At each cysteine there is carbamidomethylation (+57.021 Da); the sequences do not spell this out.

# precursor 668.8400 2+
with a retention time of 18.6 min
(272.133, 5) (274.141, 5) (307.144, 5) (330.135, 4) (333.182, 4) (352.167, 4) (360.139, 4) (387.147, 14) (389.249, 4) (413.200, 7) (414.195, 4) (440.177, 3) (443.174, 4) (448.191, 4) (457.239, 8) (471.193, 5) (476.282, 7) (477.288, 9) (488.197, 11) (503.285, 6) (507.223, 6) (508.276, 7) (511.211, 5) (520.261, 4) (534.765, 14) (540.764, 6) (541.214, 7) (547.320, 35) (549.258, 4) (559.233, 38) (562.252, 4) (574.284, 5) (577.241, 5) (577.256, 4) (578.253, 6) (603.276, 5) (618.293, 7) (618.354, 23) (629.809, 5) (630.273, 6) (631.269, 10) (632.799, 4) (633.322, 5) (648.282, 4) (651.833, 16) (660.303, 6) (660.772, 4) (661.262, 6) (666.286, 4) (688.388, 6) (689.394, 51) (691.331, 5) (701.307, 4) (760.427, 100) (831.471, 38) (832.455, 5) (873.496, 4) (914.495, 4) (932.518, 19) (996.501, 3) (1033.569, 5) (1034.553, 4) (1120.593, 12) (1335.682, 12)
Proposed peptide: SESTTAAAAASTIR (prob. 99%)
Modifications: none
Calculated monoisotopic mass: 1335.6630 Da
Neutral mass: 1335.665 Da
Residues whose order the peaks leave open: S1-E2, T12-R14
Labelled peaks: 274.141 = internal TTA, 387.147 = b4-H2O, 389.249 = y3, 476.282 = y4, 488.197 = b5-H2O, 508.276 = y11-H2O++, 547.320 = y5, 559.233 = b6-H2O, 577.241 = b6, 618.354 = y6, 630.273 = b7-H2O, 648.282 = b7, 689.394 = y7, 701.307 = b8-H2O, 760.427 = y8, 831.471 = y9, 914.495 = y10-H2O, 932.518 = y10, 1033.569 = y11, 1120.593 = y12

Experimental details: The sample is from Arabidopsis thaliana. Sample details: material: flower buds; treatment: pull-down with RFP-Trap; extract: formaldehyde cross-linked RFP-Trap immunoprecipitate. The sample was digested using trypsin. MS/MS acquired on timsTOF Pro 2.